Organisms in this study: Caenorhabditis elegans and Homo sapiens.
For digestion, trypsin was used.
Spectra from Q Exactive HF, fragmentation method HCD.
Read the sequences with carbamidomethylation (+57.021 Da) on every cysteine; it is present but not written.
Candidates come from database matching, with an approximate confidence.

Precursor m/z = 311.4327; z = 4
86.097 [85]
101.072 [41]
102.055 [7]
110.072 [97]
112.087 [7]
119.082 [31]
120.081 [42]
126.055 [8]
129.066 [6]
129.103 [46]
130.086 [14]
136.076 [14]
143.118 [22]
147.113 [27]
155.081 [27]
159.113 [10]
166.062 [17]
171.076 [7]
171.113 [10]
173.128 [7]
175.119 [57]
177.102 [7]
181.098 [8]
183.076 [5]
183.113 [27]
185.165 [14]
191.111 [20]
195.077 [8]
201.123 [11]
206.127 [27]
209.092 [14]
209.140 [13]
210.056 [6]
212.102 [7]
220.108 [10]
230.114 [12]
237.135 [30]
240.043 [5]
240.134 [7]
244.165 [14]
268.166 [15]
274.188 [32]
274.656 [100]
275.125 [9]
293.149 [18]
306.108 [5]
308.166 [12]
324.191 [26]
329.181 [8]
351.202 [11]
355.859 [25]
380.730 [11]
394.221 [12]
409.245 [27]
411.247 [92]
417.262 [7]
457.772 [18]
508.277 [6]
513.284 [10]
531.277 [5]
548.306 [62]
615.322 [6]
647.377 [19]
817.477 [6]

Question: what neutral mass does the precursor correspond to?
1241.702 Da, the result of (m/z minus 1.00728) times 4.

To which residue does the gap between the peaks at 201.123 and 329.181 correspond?
Between the peaks lies a gap of 128.058, matching glutamine (Q), for which the residue mass is 128.059.

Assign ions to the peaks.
{"86.097": "L/I immonium", "101.072": "Q immonium", "110.072": "H immonium", "112.087": "R-NH3 immonium", "143.118": "int. GL-CO", "155.081": "int. PG", "171.113": "int. GL", "173.128": "a2", "175.119": "y1", "183.113": "b2-H2O", "201.123": "b2", "206.127": "y3++", "209.140": "int. VH-CO", "212.102": "int. TQ-H2O", "230.114": "int. TQ", "237.135": "int. VH", "268.166": "int. PGL", "274.188": "y2", "274.656": "y4++", "275.125": "int. HH", "324.191": "y5++", "329.181": "b3", "380.730": "y6++", "394.221": "y3-NH3", "409.245": "y7++", "411.247": "y3", "457.772": "y8++", "513.284": "y9-NH3++", "531.277": "y4-NH3", "548.306": "y4", "647.377": "y5", "817.477": "y7"}

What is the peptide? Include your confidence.
VTQPGLVHHVR
Reliability: 99%